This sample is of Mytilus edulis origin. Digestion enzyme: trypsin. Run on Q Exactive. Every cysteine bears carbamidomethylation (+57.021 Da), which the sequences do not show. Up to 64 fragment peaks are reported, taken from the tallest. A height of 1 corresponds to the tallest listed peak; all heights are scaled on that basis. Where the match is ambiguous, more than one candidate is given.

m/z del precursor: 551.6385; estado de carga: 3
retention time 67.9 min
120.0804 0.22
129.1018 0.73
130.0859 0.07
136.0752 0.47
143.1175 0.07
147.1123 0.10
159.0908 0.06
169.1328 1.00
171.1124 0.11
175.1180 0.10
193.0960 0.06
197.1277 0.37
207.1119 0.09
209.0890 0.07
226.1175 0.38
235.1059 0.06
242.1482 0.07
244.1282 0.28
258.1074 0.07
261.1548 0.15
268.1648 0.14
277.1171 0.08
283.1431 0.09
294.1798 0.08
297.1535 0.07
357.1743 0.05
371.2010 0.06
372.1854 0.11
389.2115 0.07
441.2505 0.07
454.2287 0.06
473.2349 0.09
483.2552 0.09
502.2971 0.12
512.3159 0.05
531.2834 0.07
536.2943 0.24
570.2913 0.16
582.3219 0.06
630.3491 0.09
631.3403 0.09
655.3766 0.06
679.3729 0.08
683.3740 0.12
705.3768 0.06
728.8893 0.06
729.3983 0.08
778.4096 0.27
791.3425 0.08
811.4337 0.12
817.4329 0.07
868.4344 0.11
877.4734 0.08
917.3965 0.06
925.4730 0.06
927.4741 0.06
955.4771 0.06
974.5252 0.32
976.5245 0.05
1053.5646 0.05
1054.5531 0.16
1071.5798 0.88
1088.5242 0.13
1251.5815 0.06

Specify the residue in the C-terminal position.
Lysine, i.e. K.

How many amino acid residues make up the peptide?
The peptide is 15 residues long.

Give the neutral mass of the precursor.
From (m/z − 1.00728) × 3 we get 1651.894 Da.

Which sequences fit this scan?
PVAADKPPVFELQNK
Estimated probability: 0.99

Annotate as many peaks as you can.
- 120.0804: immonium F
- 129.1018: y_1-H2O
- 130.0859: y_1-NH3
- 143.1175: int(VA-CO)
- 147.1123: y_1
- 169.1328: a_2
- 171.1124: int(VA)
- 197.1277: b_2
- 242.1482: int(LQ)
- 244.1282: y_2-NH3
- 258.1074: int(AAD)
- 261.1548: y_2
- 268.1648: b_3
- 277.1171: int(FE)
- 294.1798: int(PPV)
- 357.1743: int(VAAD)
- 371.2010: y_3-H2O
- 372.1854: y_3-NH3
- 389.2115: y_3
- 441.2505: int(PPVF)
- 454.2287: b_5
- 473.2349: int(PVFE)
- 502.2971: y_4
- 536.2943: y_9²⁺
- 570.2913: int(PPVFE)
- 582.3219: b_6
- 631.3403: y_5
- 679.3729: b_7
- 683.3740: int(PPVFEL)
- 728.8893: y_13²⁺
- 778.4096: y_6
- 877.4734: y_7
- 974.5252: y_8
- 1053.5646: y_9-H2O
- 1054.5531: y_9-NH3
- 1071.5798: y_9

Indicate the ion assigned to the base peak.
Peak at m/z 169.1328, assigned a_2: the first 2 residues (PV), charge 1+, minus CO.

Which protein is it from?
CAP1_2 (MEDL_35363, A0A8S3SJS5), residues 1006 to 1020.

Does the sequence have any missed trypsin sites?
No, none.

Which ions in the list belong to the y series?
y1, y2, y3, y4, y5, y6, y7, y8, y9 and y13.